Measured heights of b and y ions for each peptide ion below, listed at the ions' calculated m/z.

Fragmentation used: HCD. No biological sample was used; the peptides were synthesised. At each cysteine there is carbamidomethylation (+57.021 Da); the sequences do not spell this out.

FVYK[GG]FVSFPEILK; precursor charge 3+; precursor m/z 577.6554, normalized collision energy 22
247.144 ; intensité 38 (b2) | 300.192 ; intensité 13 (y5^2) | 373.726 ; intensité 11 (y6^2) | 400.211 ; intensité 6 (b5^2) | 417.242 ; intensité 9 (y7^2) | 449.745 ; intensité 20 (b6^2) | 540.310 ; intensité 3 (y9^2) | 599.376 ; intensité 59 (y5) | 652.345 ; intensité 13 (b4) | 661.379 ; intensité 5 (y10^2)
742.911 ; intensité 100 (y11^2) | 746.445 ; intensité 20 (y6) | 792.445 ; intensité 7 (y12^2) | 792.927 ; intensité 10 (b12^2) | 799.414 ; intensité 15 (b5) | 833.477 ; intensité 77 (y7) | 898.482 ; intensité 13 (b6) | 932.545 ; intensité 10 (y8) | 985.514 ; intensité 7 (b7) | 1079.614 ; intensité 6 (y9)

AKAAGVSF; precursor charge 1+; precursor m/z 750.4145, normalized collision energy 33
200.139 ; intensité 30 (b2) | 253.118 ; intensité 33 (y2) | 271.176 ; intensité 79 (b3) | 342.214 ; intensité 28 (b4) | 399.235 ; intensité 20 (b5) | 498.303 ; intensité 100 (b6) | 551.282 ; intensité 12 (y6) | 585.336 ; intensité 26 (b7) | 679.377 ; intensité 13 (y7)

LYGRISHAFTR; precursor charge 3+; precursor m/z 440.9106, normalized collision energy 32
175.119 ; intensité 11 (y1) | 276.167 ; intensité 3 (y2) | 316.169 ; intensité 4 (y5^2) | 359.685 ; intensité 1 (y6^2) | 414.230 ; intensité 4 (b7^2) | 423.235 ; intensité 13 (y3) | 449.748 ; intensité 1 (b8^2) | 490.277 ; intensité 3 (b4) | 494.272 ; intensité 27 (y4) | 522.789 ; intensité 51 (y9^2)
523.283 ; intensité 27 (b9^2) | 604.320 ; intensité 100 (y10^2) | 631.331 ; intensité 5 (y5) | 690.393 ; intensité 6 (b6) | 718.363 ; intensité 5 (y6) | 831.447 ; intensité 4 (y7)

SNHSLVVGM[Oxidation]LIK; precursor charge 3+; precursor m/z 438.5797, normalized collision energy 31
147.113 ; intensité 21 (y1) | 260.197 ; intensité 16 (y2) | 270.132 ; intensité 2 (b5^2) | 319.666 ; intensité 2 (b6^2) | 338.707 ; intensité 9 (y6^2) | 339.141 ; intensité 10 (b3) | 369.201 ; intensité 2 (b7^2) | 373.281 ; intensité 11 (y3) | 426.173 ; intensité 17 (b4) | 520.316 ; intensité 8 (y4)
539.257 ; intensité 57 (b5) | 577.338 ; intensité 100 (y5) | 638.326 ; intensité 52 (b6) | 676.406 ; intensité 80 (y6) | 775.475 ; intensité 3 (y7) | 941.451 ; intensité 2 (b9)

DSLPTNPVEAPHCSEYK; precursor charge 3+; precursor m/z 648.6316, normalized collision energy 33
147.113 ; intensité 14 (y1) | 203.066 ; intensité 34 (b2) | 310.176 ; intensité 35 (y2) | 316.150 ; intensité 4 (b3) | 412.174 ; intensité 5 (y6^2) | 460.700 ; intensité 6 (y7^2) | 496.219 ; intensité 4 (y8^2) | 526.251 ; intensité 4 (y4) | 560.740 ; intensité 4 (y9^2) | 610.274 ; intensité 11 (y10^2)
658.801 ; intensité 89 (y11^2) | 686.281 ; intensité 22 (y5) | 715.822 ; intensité 31 (y12^2) | 766.346 ; intensité 4 (y13^2) | 814.872 ; intensité 32 (y14^2) | 823.340 ; intensité 14 (y6) | 920.393 ; intensité 100 (y7) | 991.430 ; intensité 49 (y8) | 1120.473 ; intensité 47 (y9) | 1219.541 ; intensité 14 (y10)
1316.594 ; intensité 58 (y11)

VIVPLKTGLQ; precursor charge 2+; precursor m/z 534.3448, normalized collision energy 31
147.076 ; intensité 6 (y1) | 213.160 ; intensité 100 (b2) | 312.228 ; intensité 12 (b3) | 378.734 ; intensité 63 (y7^2) | 418.230 ; intensité 3 (y4) | 428.269 ; intensité 17 (y8^2) | 546.325 ; intensité 10 (y5) | 659.409 ; intensité 7 (y6) | 756.461 ; intensité 98 (y7) | 855.530 ; intensité 26 (y8)

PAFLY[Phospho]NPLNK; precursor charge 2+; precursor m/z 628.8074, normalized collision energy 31
147.113 ; intensité 22 (y1) | 169.097 ; intensité 100 (b2) | 261.156 ; intensité 58 (y2) | 316.166 ; intensité 54 (b3) | 374.240 ; intensité 4 (y3) | 429.250 ; intensité 13 (b4) | 471.228 ; intensité 4 (y7^2) | 471.293 ; intensité 52 (y4) | 544.762 ; intensité 25 (y8^2) | 585.336 ; intensité 21 (y5)
672.279 ; intensité 16 (b5) | 786.322 ; intensité 56 (b6) | 828.365 ; intensité 69 (y6) | 883.375 ; intensité 8 (b7) | 941.449 ; intensité 67 (y7) | 996.459 ; intensité 11 (b8) | 1088.518 ; intensité 100 (y8) | 1110.502 ; intensité 2 (b9) | 1159.555 ; intensité 55 (y9)

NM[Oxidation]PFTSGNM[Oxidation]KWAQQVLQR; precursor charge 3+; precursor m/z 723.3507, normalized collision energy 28
175.119 ; intensité 5 (y1) | 262.086 ; intensité 48 (b2) | 303.178 ; intensité 4 (y2) | 416.262 ; intensité 5 (y3) | 515.330 ; intensité 4 (y4) | 578.833 ; intensité 1 (y9^2) | 643.389 ; intensité 5 (y5) | 652.351 ; intensité 1 (y10^2) | 709.372 ; intensité 2 (y11^2) | 737.883 ; intensité 4 (y12^2)
771.447 ; intensité 7 (y6) | 781.399 ; intensité 13 (y13^2) | 831.923 ; intensité 20 (y14^2) | 842.484 ; intensité 12 (y7) | 905.457 ; intensité 9 (y15^2) | 953.983 ; intensité 100 (y16^2) | 1028.564 ; intensité 11 (y8) | 1156.659 ; intensité 2 (y9)

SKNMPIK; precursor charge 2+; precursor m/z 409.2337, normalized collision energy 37
147.113 ; intensité 70 (y1) | 216.134 ; intensité 24 (b2) | 260.197 ; intensité 21 (y2) | 330.177 ; intensité 17 (b3) | 357.250 ; intensité 100 (y3) | 365.718 ; intensité 3 (y6^2) | 461.218 ; intensité 18 (b4) | 488.290 ; intensité 18 (y4) | 558.270 ; intensité 5 (b5) | 602.333 ; intensité 25 (y5)
730.428 ; intensité 3 (y6)

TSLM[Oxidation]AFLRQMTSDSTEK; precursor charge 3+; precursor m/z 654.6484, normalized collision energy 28
147.113 ; intensité 13 (y1) | 189.087 ; intensité 26 (b2) | 276.155 ; intensité 2 (y2) | 302.171 ; intensité 7 (b3) | 449.206 ; intensité 8 (b4) | 464.235 ; intensité 10 (y4) | 468.752 ; intensité 2 (b8^2) | 532.781 ; intensité 8 (b9^2) | 579.262 ; intensité 1 (y5) | 591.775 ; intensité 21 (y10^2)
648.317 ; intensité 23 (y11^2) | 648.826 ; intensité 14 (b11^2) | 666.294 ; intensité 8 (y6) | 667.312 ; intensité 2 (b6) | 721.851 ; intensité 37 (y12^2) | 757.369 ; intensité 97 (y13^2) | 767.342 ; intensité 20 (y7) | 830.887 ; intensité 100 (y14^2) | 887.429 ; intensité 61 (y15^2) | 898.382 ; intensité 2 (y8)
930.945 ; intensité 19 (y16^2) | 1026.441 ; intensité 5 (y9)

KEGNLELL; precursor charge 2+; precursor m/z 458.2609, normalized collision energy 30
132.102 ; intensité 58 (y1) | 245.186 ; intensité 43 (y2) | 258.145 ; intensité 2 (b2) | 336.172 ; intensité 8 (b6^2) | 429.209 ; intensité 9 (b4) | 542.293 ; intensité 31 (b5) | 671.336 ; intensité 100 (b6) | 784.420 ; intensité 57 (b7)